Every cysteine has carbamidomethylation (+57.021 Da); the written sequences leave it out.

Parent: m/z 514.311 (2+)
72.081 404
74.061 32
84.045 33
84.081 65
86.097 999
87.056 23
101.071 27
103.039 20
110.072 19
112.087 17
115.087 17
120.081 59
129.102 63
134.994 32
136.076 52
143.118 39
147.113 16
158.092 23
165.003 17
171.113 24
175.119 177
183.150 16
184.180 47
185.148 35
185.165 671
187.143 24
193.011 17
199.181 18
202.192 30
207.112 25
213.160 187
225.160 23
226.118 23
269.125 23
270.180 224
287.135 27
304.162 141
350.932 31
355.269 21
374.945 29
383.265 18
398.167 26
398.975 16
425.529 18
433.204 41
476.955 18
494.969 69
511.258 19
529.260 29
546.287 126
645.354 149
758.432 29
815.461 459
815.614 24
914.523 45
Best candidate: LVGLVLEER
Certainty: very high, 99%
PTMs: none
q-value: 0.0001
Measured neutral mass: 1026.607 Da
Stretches of unproven order: none
Peak annotations: 72.08 Imm-V; 84.05 Imm-E-H2O; 86.10 Imm-L/I; 112.09 Imm-R-NH3; 143.12 internal GL-CO; 158.09 y1-NH3; 171.11 internal GL; 175.12 y1; 185.17 a2; 213.16 b2; 270.18 b3; 287.14 y2-NH3; 304.16 y2; 355.27 a4; 383.27 b4; 433.20 y3; 529.26 y4-NH3; 546.29 y4; 645.35 y5; 758.43 y6; 815.46 y7; 914.52 y8

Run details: Cleaved with trypsin. Instrument used: Q Exactive. Fragmentation used: HCD.